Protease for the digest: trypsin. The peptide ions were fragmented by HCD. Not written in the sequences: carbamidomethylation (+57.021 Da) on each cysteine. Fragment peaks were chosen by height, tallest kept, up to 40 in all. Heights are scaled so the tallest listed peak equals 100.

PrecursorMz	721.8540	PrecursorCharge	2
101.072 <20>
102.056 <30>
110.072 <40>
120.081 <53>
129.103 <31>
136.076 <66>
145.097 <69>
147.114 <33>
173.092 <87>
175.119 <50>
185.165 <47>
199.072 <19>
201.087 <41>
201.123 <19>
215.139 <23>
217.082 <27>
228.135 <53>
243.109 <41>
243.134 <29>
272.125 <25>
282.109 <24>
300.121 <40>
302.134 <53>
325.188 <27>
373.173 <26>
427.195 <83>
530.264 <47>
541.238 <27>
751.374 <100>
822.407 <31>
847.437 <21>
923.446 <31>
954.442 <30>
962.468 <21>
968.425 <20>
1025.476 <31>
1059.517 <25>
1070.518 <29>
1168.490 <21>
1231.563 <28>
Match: TAEAFTAPINPSHS - 99%
Formula: C63H95N17O22 | Theoretical neutral mass: 1441.6838 Da | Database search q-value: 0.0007 | Precursor neutral mass: 1441.693 Da | Specificity: one end was not made by the enzyme
What each peak is:
101.072 <20> ?
102.056 <30> Imm-E
110.072 <40> Imm-H
120.081 <53> Imm-F
129.103 <31> ?
136.076 <66> ?
145.097 <69> a2
147.114 <33> ?
173.092 <87> b2
175.119 <50> ?
185.165 <47> ?
199.072 <19> ?
201.087 <41> internal AE
201.123 <19> ?
215.139 <23> ?
217.082 <27> ?
228.135 <53> internal IN
243.109 <41> y2
243.134 <29> ?
272.125 <25> internal AEA
282.109 <24> ?
300.121 <40> ?
302.134 <53> b3
325.188 <27> internal PIN
373.173 <26> b4
427.195 <83> y4
530.264 <47> ?
541.238 <27> y5
751.374 <100> y7
822.407 <31> y8
847.437 <21> ?
923.446 <31> y9
954.442 <30> ?
962.468 <21> ?
968.425 <20> ?
1025.476 <31> ?
1059.517 <25> ?
1070.518 <29> y10
1168.490 <21> ?
1231.563 <28> ?